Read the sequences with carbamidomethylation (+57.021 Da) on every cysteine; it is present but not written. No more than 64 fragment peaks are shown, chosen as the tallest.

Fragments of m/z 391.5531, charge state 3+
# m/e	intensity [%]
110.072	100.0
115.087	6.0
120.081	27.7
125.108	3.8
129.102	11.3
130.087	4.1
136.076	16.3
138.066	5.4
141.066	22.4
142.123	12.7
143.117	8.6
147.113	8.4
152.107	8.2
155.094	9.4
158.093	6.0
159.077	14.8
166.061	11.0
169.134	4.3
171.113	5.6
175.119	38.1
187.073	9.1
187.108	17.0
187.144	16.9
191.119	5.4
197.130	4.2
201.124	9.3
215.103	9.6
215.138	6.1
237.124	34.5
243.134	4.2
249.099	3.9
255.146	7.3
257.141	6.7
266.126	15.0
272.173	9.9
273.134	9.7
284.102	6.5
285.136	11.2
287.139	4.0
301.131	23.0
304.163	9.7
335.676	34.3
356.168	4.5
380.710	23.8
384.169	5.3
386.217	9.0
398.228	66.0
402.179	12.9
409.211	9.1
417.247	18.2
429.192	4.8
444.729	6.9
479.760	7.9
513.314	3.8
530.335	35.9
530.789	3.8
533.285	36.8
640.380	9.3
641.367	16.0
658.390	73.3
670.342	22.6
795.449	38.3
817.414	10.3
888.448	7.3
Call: LTYHQLLER
Match probability: 0.99
Modifications: none | Error: +2.1 ppm | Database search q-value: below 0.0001 | Organism: Homo sapiens | Stretches of unproven order: L1-T2
Identified fragments:
ion	m/z
imm H	110.072
y5	658.390
y6^2	398.228
y6	795.449
y1	175.119
y4	530.335
internal YH	301.131
y3	417.247
a2	187.144
imm Y	136.076
y5-NH3	641.367
internal HQ	266.126
internal TYH	402.179
y2	304.163
internal YH-CO	273.134
y5-H2O	640.380
y7^2	479.760
b2	215.138
y1-NH3	158.093
internal TYH-H2O	384.169
internal YHQ	429.192
internal LE	243.134
b2-H2O	197.130
y2-NH3	287.139

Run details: Sample: Homo sapiens. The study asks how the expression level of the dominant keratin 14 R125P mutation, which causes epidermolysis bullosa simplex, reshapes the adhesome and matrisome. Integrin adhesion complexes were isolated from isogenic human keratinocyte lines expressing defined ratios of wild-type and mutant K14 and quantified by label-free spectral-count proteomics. Sample conditions: material: integrin adhesion complexes from keratinocytes; time: 72 h culture; extract: DTBP-crosslinked integrin adhesion complex isolation, in-gel trypsin digestion. Digest: trypsin. Instrument | Q Exactive HF.